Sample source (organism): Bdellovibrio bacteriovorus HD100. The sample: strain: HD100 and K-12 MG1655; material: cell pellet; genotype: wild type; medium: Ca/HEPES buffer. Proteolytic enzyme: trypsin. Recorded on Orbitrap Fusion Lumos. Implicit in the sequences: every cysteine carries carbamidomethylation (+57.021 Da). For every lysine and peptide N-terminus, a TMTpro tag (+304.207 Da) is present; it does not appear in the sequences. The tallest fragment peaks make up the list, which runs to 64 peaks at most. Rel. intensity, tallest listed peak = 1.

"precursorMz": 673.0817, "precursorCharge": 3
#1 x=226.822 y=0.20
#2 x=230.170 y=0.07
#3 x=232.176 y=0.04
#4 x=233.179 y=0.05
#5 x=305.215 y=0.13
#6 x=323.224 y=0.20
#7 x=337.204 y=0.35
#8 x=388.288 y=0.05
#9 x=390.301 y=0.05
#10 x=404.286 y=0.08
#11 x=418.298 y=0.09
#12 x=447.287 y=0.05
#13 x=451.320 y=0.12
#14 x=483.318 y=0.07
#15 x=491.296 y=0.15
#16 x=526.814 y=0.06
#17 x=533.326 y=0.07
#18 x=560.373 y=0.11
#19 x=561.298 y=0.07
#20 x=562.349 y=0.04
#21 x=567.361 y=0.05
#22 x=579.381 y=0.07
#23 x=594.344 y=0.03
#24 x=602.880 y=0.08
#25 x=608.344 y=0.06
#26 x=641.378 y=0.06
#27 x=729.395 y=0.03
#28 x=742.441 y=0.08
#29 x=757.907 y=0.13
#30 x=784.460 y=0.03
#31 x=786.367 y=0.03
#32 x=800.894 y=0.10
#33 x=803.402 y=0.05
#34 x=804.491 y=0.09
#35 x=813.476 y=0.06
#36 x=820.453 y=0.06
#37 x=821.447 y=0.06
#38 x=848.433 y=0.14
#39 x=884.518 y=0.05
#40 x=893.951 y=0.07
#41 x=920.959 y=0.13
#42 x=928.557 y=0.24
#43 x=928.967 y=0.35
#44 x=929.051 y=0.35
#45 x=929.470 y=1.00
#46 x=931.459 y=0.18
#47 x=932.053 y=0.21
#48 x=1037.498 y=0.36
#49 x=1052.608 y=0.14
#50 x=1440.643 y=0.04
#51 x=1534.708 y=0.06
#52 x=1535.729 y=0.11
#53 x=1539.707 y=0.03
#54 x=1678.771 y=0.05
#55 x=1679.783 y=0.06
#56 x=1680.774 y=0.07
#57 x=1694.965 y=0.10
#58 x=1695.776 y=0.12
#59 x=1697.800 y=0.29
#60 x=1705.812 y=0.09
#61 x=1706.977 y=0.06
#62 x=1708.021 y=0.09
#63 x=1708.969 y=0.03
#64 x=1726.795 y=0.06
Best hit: VEKPAAAYQK
Confidence: probable
Chemical formula: C74[13C]21H156N16[15N]6O24
Calculated mass: 2016.2189 Da
Share of listed intensity explained: 14%
Bond coverage: 8 of 9
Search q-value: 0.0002
Species: Bdellovibrio bacteriovorus
Order not fixed by the main ion series: P4-A5
Identified fragments: {"451.320": "y1", "579.381": "y2", "742.441": "y3", "813.476": "y4", "884.518": "y5", "1052.608": "y7", "526.814": "y7++", "404.286": "b1", "533.326": "b2", "483.318": "b3++", "567.361": "b5++", "602.880": "b6++", "562.349": "y2-NH3", "305.215": "intact tag"}